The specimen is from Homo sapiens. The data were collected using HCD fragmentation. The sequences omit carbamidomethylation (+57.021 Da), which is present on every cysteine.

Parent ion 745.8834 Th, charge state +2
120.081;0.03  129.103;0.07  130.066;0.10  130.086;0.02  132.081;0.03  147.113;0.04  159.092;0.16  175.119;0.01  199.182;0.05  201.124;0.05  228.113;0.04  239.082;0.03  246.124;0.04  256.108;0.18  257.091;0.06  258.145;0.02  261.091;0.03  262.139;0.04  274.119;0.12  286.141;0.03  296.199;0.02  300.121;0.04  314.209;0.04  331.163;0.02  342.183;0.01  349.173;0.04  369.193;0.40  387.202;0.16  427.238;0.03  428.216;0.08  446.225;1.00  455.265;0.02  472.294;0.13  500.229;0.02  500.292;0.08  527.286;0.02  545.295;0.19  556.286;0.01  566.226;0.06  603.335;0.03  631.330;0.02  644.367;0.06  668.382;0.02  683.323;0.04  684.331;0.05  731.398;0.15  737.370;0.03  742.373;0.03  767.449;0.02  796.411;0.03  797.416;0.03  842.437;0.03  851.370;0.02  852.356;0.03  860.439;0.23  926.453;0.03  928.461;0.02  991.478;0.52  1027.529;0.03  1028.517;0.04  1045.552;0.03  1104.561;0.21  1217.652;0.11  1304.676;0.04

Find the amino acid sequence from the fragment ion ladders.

The 2+ precursor at m/z 745.8834 corresponds to a neutral mass of 1489.752 Da.

y fragments, read from the C-terminus, starting with one water and one proton (19.018):
y1 147.113: +128.095 = K
y2 262.139: +115.026 = D
y3 349.173: +87.034 = S
y4 446.225: +97.052 = P
y5 545.295: +99.070 = V
y6 644.367: +99.072 = V
y7 731.398: +87.031 = S
y8 860.439: +129.041 = E
y9 991.478: +131.039 = M
y10 1104.561: +113.083 = L/I
y11 1217.652: +113.091 = L/I
y12 1304.676: +87.024 = S
From the last y ion to the intact peptide (MH+): 186.08 = W

For the b series, read from the N-terminus and start from a proton (1.007):
b2 274.119: +273.112 = a gap that could be C(+57.02) + L/I, or S + W
b3 387.202: +113.083 = L/I
b4 500.292: +113.090 = L/I
b5 631.330: +131.038 = M
b 1045.552: +414.222 = residues not identified by this step

The sequence assigned to this spectrum is WSLIMESVVPSDK, and its computed mass is 1489.749 Da. Telling L from I takes more than these masses.

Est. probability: 0.99
Peaks accounted for: 129.103 [y1-18] | 130.086 [y1-17] | 147.113 [y1] | 159.092 [immonium W] | 201.124 [int. SL] | 246.124 [a2] | 256.108 [b2-18] | 261.091 [int. ME] | 262.139 [y2] | 274.119 [b2] | 296.199 [int. VVP] | 300.121 [int. PSD] | 314.209 [int. SLI] | 331.163 [y3-18] | 349.173 [y3] | 369.193 [b3-18] | 387.202 [b3] | 428.216 [y4-18] | 446.225 [y4] | 472.294 [a4] | 500.292 [b4] | 527.286 [y5-18] | 545.295 [y5] | 603.335 [a5] | 631.330 [b5] | 644.367 [y6] | 731.398 [y7] | 737.370 [parent-17^2] | 742.373 [b6-18] | 842.437 [y8-18] | 860.439 [y8] | 928.461 [b8-18] | 991.478 [y9] | 1027.529 [b9-18] | 1045.552 [b9] | 1104.561 [y10] | 1217.652 [y11] | 1304.676 [y12]